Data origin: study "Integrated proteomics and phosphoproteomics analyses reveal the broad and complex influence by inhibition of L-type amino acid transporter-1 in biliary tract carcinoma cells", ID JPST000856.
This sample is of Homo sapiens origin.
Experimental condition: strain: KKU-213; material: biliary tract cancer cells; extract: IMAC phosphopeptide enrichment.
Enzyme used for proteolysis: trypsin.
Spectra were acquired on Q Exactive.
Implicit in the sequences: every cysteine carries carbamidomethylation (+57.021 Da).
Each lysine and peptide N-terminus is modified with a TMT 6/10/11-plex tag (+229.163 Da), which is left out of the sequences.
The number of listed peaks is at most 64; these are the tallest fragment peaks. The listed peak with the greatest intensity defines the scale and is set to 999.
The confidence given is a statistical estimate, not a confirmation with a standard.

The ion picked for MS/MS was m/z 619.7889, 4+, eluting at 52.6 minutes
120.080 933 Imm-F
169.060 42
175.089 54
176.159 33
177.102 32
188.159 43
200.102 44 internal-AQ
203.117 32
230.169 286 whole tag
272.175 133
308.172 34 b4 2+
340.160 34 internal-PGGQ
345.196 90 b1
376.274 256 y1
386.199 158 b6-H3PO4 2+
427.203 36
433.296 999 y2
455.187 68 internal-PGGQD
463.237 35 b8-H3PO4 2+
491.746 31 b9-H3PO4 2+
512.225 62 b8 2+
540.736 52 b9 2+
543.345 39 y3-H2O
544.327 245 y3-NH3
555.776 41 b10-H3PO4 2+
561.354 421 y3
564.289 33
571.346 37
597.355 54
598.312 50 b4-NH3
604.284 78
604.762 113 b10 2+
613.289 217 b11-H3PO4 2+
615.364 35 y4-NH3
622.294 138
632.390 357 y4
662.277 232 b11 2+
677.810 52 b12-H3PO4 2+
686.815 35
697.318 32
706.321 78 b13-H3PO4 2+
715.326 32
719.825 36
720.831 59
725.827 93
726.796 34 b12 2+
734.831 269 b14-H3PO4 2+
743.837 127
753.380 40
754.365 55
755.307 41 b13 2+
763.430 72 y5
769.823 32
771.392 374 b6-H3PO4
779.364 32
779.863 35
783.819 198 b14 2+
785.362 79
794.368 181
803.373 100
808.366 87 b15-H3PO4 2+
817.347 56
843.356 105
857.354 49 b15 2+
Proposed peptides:
  DGGRSS(+79.97)PGGQDEGGFMAQGK (confidence 80%)
  DGGRS(+79.97)SPGGQDEGGFMAQGK (confidence 15%)
The site of the modification is ambiguous.
Precursor neutral mass: 2475.126 Da